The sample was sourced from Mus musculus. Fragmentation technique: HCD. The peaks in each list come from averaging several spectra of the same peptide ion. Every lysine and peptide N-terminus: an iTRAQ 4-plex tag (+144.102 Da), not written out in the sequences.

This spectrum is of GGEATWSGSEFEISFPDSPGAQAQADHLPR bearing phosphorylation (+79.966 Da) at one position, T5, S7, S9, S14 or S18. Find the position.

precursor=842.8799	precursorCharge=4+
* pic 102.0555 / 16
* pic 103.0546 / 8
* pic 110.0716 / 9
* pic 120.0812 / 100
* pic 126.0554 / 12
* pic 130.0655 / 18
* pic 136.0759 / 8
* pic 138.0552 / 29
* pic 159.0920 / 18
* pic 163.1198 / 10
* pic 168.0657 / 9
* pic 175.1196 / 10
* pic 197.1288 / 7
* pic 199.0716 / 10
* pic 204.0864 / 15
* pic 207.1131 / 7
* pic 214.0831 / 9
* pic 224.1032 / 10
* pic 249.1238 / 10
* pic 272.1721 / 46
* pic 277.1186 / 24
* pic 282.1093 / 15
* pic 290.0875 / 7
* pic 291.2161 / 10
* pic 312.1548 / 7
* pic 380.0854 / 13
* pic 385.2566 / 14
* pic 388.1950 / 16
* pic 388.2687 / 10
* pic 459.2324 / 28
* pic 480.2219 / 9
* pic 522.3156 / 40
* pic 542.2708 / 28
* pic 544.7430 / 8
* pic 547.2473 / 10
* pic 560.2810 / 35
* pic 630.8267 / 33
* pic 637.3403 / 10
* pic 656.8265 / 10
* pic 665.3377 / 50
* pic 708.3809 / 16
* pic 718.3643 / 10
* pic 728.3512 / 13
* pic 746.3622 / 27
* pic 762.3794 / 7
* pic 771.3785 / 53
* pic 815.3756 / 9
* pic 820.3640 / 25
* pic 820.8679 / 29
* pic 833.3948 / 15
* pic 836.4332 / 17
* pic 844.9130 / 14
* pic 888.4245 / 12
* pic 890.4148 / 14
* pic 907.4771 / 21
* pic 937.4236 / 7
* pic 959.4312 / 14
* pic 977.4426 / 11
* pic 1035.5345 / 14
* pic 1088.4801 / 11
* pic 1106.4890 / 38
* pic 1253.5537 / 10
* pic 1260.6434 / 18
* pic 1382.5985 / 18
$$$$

Checked against y15^3 at 547.2473 and y15^2 at 820.3640: S18 fits, no fit for S14. Looking at y15^2 at 820.3640, b10 at 1106.4890 and b12 at 1382.5985, the match is with S18, not with S9. There is a fit between y15^2 at 820.3640, b10 at 1106.4890 and b12 at 1382.5985 and S18, and none between y15^2 at 820.3640, b10 at 1106.4890 and b12 at 1382.5985 and S7. The site is S18: GGEATWSGSEFEISFPDS[Phospho]PGAQAQADHLPR.

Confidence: 0.99
Fragment ions: 102.06 = Imm-E, 110.07 = Imm-H, 120.08 = Imm-F, 159.09 = Imm-W, 175.12 = y1, 249.12 = int(EF-28), 272.17 = y2, 277.12 = int(EF), 380.09 = int(PDS[Phospho]), 385.26 = y3, 388.20 = b3, 459.23 = b4, 522.32 = y4, 542.27 = b5-18, 547.25 = y15^3, 560.28 = b5, 630.83 = y12^2, 637.34 = y5, 665.34 = y13-98^2, 708.38 = y6, 718.36 = a6, 728.35 = b6-18, 746.36 = b6, 771.38 = y15-98^2, 815.38 = b7-18, 820.36 = y15^2, 820.87 = y15^2 isotope, 833.39 = b7, 836.43 = y7, 844.91 = y16-98^2, 888.42 = y17-98^2, 890.41 = b8, 907.48 = y8, 937.42 = y17^2, 959.43 = b9-18, 977.44 = b9, 1035.53 = y9, 1088.48 = b10-18, 1106.49 = b10, 1253.55 = b11, 1260.64 = y12, 1382.60 = b12